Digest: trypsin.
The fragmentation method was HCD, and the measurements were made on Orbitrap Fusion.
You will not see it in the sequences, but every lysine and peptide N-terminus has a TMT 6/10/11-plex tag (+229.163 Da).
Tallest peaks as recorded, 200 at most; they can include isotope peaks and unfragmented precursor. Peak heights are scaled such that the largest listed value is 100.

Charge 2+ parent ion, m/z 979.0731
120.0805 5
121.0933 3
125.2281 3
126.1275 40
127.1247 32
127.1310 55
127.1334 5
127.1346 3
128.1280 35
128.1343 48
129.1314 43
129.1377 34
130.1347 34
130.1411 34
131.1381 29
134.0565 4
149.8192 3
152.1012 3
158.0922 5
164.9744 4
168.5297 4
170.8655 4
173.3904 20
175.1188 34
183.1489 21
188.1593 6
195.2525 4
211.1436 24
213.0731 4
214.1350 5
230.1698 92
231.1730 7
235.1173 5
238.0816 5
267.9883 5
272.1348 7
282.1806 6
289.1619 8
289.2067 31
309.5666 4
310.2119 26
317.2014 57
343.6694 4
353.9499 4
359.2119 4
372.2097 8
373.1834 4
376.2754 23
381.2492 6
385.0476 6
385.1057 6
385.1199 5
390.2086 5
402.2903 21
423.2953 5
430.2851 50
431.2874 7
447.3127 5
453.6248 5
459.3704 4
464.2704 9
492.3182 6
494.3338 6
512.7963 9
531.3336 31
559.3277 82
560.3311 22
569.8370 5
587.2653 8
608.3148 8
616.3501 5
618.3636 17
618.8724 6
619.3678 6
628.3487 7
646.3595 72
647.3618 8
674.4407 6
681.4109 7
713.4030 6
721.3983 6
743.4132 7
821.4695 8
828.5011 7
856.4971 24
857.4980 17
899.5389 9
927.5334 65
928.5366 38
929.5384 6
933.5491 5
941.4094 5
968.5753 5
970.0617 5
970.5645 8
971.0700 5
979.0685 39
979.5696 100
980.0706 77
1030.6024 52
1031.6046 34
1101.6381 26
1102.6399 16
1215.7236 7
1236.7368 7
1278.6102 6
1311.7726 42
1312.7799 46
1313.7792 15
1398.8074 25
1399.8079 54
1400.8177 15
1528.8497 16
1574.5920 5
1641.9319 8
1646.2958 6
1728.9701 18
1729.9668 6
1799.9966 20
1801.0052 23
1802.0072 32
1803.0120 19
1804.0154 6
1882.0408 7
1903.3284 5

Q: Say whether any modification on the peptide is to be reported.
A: None.

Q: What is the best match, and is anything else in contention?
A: SLESPIAPIVIFATNR
How sure: almost certain

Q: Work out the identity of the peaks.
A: 175.1188 (y1 +R), 289.1619 (y2 +N), 390.2086 (y3 +T), 608.3148 (y5 +FA), 721.3983 (y6 +I), 933.5491 (y8 +IV), 1030.6024 (y9 +P), 1101.6381 (y10 +A), 1311.7726 (y12 +PI), 1398.8074 (y13 +S), 317.2014 (b1 +S), 430.2851 (b2 +L), 559.3277 (b3 +E), 646.3595 (b4 +S), 743.4132 (b5 +P), 856.4971 (b6 +I), 927.5334 (b7 +A), 1236.7368 (b10 +PIV), 158.0922 (y1-NH3), 272.1348 (y2-NH3), 373.1834 (y3-NH3), 628.3487 (b4-H2O), 289.2067 (a1), 402.2903 (a2), 531.3336 (a3), 618.3636 (a4), 828.5011 (a6), 899.5389 (a7), 970.0617 (precursor-H2O 2+), 979.0685 (precursor 2+), 183.1489 (internal-PI-CO), 211.1436 (internal-PI), 282.1806 (internal-PIA), 310.2119 (internal-PIV), 381.2492 (internal-APIV), 423.2953 (internal-PIVI), 492.3182 (internal-PIAPI), 120.0805 (immonium F), 230.1698 (cleaved tag), 126.1275 (reporter), 127.1247 (reporter), 127.1310 (reporter), 127.1334 (reporter), 127.1346 (reporter), 128.1280 (reporter), 128.1343 (reporter), 129.1314 (reporter), 129.1377 (reporter), 130.1347 (reporter), 130.1411 (reporter), 131.1381 (reporter), 231.1730 (cleaved tag M+1), 431.2874 (b2 M+1), 560.3311 (b3 M+1), 619.3678 (a4 M+1), 647.3618 (b4 M+1), 857.4980 (b6 M+1), 928.5366 (b7 M+1), 929.5384 (b7 M+2), 970.5645 (precursor-H2O 2+ M+1), 971.0700 (precursor-H2O 2+ M+2), 1031.6046 (y9 M+1), 1102.6399 (y10 M+1), 1312.7799 (y12 M+1), 1313.7792 (y12 M+2)

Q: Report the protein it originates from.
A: RuvB-like helicase 1 (pont, Q9VH07), residues 318 to 333.

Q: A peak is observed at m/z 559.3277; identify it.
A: The ion b3 accounts for m/z 559.3277: the first 3 residues (SLE), charge 1+.